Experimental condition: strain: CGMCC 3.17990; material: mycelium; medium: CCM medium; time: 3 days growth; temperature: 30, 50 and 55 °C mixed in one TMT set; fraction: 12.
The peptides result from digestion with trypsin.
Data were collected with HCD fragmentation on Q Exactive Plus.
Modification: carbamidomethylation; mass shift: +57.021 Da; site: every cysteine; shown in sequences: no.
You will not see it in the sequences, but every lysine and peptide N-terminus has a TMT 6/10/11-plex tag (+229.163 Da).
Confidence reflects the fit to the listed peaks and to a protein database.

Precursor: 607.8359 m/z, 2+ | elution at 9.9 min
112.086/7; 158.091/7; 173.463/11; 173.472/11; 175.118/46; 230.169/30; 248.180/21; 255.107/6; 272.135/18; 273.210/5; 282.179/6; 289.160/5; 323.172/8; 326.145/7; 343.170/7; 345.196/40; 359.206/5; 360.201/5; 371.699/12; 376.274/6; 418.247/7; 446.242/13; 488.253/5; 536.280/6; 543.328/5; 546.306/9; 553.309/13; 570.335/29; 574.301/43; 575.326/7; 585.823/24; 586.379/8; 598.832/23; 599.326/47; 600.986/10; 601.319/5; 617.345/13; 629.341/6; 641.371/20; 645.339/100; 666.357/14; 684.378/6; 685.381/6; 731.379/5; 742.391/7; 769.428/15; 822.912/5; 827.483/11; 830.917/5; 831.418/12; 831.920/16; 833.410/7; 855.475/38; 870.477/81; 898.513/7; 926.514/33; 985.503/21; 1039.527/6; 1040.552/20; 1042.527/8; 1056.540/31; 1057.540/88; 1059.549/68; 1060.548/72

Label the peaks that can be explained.
y_1 at 175.118; y_2 at 289.160; y_3 at 360.201; y_5 at 570.335; y_6 at 641.371; y_7 at 769.428; y_8 at 870.477; b_1 at 345.196; b_2 at 446.242; b_3 at 574.301; b_4 at 645.339; b_5 at 742.391; b_6 at 855.475; b_7 at 926.514; b_8 at 1040.552; y_1-NH3 at 158.091; y_2-NH3 at 272.135; y_3-NH3 at 343.170; y_5-NH3 at 553.309; a_2 at 418.247; a_3 at 546.306; a_4 at 617.345; a_6 at 827.483; a_7 at 898.513; p-H2O++ at 598.832; p-NH3++ at 599.326; APL internal at 282.179; imm. R-NH3 at 112.086; intact tag at 230.169

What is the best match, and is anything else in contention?
1. DTQAPLANR (high, 99%)